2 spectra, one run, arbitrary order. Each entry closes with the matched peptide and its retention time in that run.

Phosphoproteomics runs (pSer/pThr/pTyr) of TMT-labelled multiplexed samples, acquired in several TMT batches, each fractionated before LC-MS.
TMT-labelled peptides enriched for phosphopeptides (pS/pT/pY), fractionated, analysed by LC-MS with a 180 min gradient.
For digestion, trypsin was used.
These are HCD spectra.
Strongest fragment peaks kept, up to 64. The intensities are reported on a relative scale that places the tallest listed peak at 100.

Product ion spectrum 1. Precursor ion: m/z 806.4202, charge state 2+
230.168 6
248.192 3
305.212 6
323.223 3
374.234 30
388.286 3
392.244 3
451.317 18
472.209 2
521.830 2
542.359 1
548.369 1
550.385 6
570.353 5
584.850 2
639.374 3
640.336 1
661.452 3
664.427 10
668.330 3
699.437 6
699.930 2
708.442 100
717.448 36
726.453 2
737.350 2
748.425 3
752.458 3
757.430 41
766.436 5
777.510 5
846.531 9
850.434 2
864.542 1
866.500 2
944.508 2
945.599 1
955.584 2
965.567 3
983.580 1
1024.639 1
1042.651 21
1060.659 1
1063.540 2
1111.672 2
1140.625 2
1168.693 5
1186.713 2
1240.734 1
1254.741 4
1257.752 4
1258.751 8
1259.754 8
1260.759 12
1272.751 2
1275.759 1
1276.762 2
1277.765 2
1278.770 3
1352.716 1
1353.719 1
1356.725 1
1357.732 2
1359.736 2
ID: [+304.2071]-S[+79.9663]PVS[+79.9663]INVK[+304.2071]
Confidence in the match: 99%
Annotation: 305.212 (cleaved tag), 451.317 (y1), 472.209 (b1), 521.830 (y7-H3PO4²⁺), 550.385 (y2), 570.353 (b3-H3PO4), 640.336 (a3), 664.427 (y3), 668.330 (b3), 737.350 (b4-H3PO4), 757.430 (prec-H3PO4²⁺), 777.510 (y4), 846.531 (y5-H3PO4), 850.434 (b5-H3PO4), 944.508 (y5), 945.599 (y6-H3PO4), 1042.651 (y7-H3PO4), 1063.540 (b7-H3PO4), 1140.625 (y7)
Recorded at 98.5 min

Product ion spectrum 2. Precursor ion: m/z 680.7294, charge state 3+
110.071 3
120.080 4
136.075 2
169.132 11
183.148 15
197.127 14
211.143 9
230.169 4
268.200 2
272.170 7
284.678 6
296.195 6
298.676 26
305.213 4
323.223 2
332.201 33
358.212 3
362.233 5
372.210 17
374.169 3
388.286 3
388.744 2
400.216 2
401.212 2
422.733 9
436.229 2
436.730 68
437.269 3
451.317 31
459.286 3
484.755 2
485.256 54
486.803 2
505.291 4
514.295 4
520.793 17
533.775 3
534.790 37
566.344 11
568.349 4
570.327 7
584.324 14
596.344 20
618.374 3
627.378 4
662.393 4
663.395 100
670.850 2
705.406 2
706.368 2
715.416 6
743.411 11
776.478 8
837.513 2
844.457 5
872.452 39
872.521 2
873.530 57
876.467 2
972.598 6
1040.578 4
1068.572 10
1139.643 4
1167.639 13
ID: [+304.2071]-GPHFEPVVPLPDK[+304.2071]
Confidence in the match: 99%
Annotation: 110.071 (imm H), 120.080 (imm F), 169.132 (int PV-CO), 183.148 (int PL-CO), 197.127 (int PV), 211.143 (int PL), 296.195 (int PVV), 298.676 (b3²⁺), 305.213 (cleaved tag), 332.201 (y3²⁺), 362.233 (b1), 372.210 (b4²⁺), 374.169 (int FEP), 388.744 (y4²⁺), 436.730 (b5²⁺), 437.269 (y5²⁺), 451.317 (y1), 459.286 (b2), 485.256 (b6²⁺), 486.803 (y6²⁺), 534.790 (b7²⁺), 566.344 (y2), 568.349 (a3), 584.324 (b8²⁺), 596.344 (b3), 663.395 (y3), 715.416 (a4), 743.411 (b4), 776.478 (y4), 844.457 (a5), 872.452 (b5), 873.530 (y5), 972.598 (y6), 1040.578 (a7), 1068.572 (b7), 1139.643 (a8), 1167.639 (b8)
Recorded at 110.2 min